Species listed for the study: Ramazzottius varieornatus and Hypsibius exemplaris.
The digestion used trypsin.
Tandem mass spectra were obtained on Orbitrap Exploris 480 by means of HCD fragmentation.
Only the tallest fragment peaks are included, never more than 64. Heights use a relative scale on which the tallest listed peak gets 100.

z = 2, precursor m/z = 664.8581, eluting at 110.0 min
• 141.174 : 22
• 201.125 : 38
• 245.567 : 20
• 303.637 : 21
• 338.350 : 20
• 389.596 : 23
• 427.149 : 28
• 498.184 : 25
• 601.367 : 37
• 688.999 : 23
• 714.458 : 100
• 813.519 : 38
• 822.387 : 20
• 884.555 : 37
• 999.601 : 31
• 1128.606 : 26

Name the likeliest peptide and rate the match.
EAEDAVIAELLR
ID confidence: 99%

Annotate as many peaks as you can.
714.458 → y6
813.519 → y7
601.367 → y5
884.555 → y8
999.601 → y9
427.149 → b4-H2O
1128.606 → y10
498.184 → b5-H2O

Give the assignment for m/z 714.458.
m/z 714.458 corresponds to y6, i.e. the last 6 residues (IAELLR), charge 1+.